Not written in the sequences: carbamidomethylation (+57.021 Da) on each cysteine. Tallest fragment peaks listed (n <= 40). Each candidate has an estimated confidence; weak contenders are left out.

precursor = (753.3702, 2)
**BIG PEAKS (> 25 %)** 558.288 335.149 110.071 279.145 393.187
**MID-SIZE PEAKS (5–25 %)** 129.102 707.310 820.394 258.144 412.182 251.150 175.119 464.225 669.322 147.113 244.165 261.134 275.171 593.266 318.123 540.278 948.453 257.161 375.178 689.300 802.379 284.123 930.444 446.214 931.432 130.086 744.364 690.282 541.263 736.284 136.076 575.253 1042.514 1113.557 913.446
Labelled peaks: 147.11 -> y1 | 275.17 -> y2 | 558.29 -> y5 | 1042.51 -> y9 | 1113.56 -> y10 | 279.15 -> b2 | 393.19 -> b3 | 464.23 -> b4 | 593.27 -> b5 | 707.31 -> b6 | 820.39 -> b7 | 948.45 -> b8 | 129.10 -> y1-H2O | 130.09 -> y1-NH3 | 257.16 -> y2-H2O | 258.14 -> y2-NH3 | 540.28 -> y5-H2O | 541.26 -> y5-NH3 | 669.32 -> y6-NH3 | 261.13 -> b2-H2O | 375.18 -> b3-H2O | 446.21 -> b4-H2O | 575.25 -> b5-H2O | 689.30 -> b6-H2O | 690.28 -> b6-NH3 | 802.38 -> b7-H2O | 930.44 -> b8-H2O | 931.43 -> b8-NH3 | 251.15 -> a2 | 744.36 -> precursor-H2O(2+) | 284.12 -> int PGE | 412.18 -> int QPGE | 110.07 -> immonium H
First choice: [Formyl]-IHNAENIQPGEQK
Confidence: 90%
Alternative assignments: none
PTMs: formylation on the N-terminus; Molecular formula: C63H100N20O23; Precursor mass error: -0.8 ppm; Matched intensity: 79%; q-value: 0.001; Source protein: Eukaryotic translation initiation factor 4 gamma 1 (EIF4G1, Q04637); Stretches of unproven order: I1-H2, P9-E11

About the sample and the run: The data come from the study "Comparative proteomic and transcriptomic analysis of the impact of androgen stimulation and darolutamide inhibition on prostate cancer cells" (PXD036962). The sample was prepared from Homo sapiens. Sample conditions: strain: VCaP; material: prostate cancer cell line. Cleavage enzyme: trypsin. Fragmentation was carried out by HCD, with Q Exactive Plus as the instrument.